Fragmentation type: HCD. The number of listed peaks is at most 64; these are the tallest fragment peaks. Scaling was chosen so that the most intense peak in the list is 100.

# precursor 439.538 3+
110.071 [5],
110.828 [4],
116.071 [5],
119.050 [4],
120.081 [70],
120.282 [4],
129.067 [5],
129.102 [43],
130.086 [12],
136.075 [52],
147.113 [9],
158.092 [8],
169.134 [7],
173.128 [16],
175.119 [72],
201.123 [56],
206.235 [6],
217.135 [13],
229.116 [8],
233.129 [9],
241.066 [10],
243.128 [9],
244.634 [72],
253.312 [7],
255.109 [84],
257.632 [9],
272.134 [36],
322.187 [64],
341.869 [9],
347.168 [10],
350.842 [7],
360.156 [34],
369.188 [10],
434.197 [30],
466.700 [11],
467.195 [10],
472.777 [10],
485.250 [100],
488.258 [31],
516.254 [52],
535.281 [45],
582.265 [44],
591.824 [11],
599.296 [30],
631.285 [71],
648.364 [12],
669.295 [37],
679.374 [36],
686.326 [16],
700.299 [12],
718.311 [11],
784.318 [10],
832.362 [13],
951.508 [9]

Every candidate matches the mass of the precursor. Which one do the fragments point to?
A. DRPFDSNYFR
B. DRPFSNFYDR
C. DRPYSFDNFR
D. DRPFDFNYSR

A
Looking at matched b and y ions, we get 12 for A, 4 for B, 4 for C and 6 for D.

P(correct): 0.99
Interpreted peaks:
- 120.08: imm(F)
- 136.08: imm(Y)
- 158.09: y1-NH3
- 175.12: y1
- 243.13: y3 2+
- 255.11: b2-NH3
- 272.13: b2
- 322.19: y2
- 360.16: internal PFD
- 369.19: b3
- 485.25: y3
- 488.26: a4
- 516.25: b4
- 582.27: y4-NH3
- 599.30: y4
- 631.29: b5
- 669.30: y5-NH3
- 686.33: y5
- 700.30: b6-H2O
- 718.31: b6
- 784.32: y6-NH3
- 832.36: b7